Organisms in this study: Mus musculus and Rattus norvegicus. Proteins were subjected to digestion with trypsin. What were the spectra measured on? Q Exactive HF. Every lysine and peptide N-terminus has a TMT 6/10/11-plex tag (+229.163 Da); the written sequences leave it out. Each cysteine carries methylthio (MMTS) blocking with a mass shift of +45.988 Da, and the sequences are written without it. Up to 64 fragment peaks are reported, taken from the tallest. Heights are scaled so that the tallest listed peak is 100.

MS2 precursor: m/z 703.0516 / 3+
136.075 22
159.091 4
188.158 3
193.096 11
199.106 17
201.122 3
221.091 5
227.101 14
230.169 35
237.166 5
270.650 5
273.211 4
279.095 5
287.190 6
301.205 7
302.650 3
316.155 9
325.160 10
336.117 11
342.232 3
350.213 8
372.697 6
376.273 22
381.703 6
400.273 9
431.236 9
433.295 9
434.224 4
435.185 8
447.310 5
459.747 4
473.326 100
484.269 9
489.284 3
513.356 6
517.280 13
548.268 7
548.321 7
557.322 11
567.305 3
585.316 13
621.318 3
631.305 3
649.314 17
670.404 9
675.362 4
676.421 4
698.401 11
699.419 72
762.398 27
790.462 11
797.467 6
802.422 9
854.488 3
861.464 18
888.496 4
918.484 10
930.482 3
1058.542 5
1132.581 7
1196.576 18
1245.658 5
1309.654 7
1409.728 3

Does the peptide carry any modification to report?
Yes, this peptide has oxidation on M2.

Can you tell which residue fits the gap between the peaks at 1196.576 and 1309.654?
Taking the difference yields 113.078, in agreement with leucine or isoleucine (L/I), residue mass 113.084.

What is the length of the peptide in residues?
Number of residues: 15.

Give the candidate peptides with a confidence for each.
GM[Oxidation]NTLVGYDLVPEPK
ID confidence: 0.99
Other possibilities: none

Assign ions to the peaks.
y2 473.326; y4 699.419; intact tag 230.169; b5 762.398; imm(Y) 136.075; y1 376.273; b9 1196.576; b6 861.464; b4 649.314; int PE-CO 199.106; int PE 227.101; b4-CH4SO 585.316; int GYD 336.117; b5-CH4SO 698.401; int GY-CO 193.096; b7 918.484; b3-CH4SO 484.269; int VGYD 435.185; y4 2+ 350.213; b9-CH4SO 1132.581; b3 548.268; b10 1309.654; b1 287.190; b6-CH4SO 797.467; int GY 221.091; y2 2+ 237.166; int YD 279.095; b10-CH4SO 1245.658; b2 434.224; b7-CH4SO 854.488; b4-H2O 631.305; a4 621.318
Another precursor seems to contribute: ASEWVQQVSGLM[Oxidation]DGK/3 at m/z 703.70, with y2 433.295; b3 517.280; y3 548.321; b5 802.422; b6 930.482; b7 1058.542